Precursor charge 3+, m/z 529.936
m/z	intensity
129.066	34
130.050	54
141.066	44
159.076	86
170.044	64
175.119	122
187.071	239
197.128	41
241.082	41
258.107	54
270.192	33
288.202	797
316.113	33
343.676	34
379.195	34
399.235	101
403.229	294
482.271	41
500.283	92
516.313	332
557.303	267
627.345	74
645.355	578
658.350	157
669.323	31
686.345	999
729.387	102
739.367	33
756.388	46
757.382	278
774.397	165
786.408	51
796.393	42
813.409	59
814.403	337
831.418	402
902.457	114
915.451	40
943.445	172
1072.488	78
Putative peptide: RLETGEAGEELDLR
Confidence: secure
Mods: none | Chemical formula: C65H110N20O26 | Calculated mass: 1586.7900 Da | Intensity explained: 97% | Backbone bonds with an ion: 12 of 13
Fragment annotation: 686.345 is b6, 288.202 is y2, 645.355 is y5, 831.418 is y7, 814.403 is b8, 516.313 is y4, 403.229 is y3, 757.382 is b7, 557.303 is b5, 187.071 is internal GE, 943.445 is b9, 774.397 is y6, 658.350 is a6, 175.119 is y1, 902.457 is y8, 729.387 is a7, 399.235 is b3, 500.283 is b4, 159.076 is internal TG, 1072.488 is b10, 627.345 is y5-H2O, 813.409 is y7-H2O, 258.107 is internal GEA, 786.408 is a8, 756.388 is y6-H2O, 141.066 is internal TG-H2O, 796.393 is b8-H2O, 482.271 is b4-H2O, 915.451 is a9, 343.676 is b6++, 129.066 is internal AG, 379.195 is b7++, 270.192 is b2, 739.367 is b7-H2O, 316.113 is internal GEE, 669.323 is b6-NH3

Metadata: The sample under study is from Homo sapiens. Peptide fragmentation: HCD.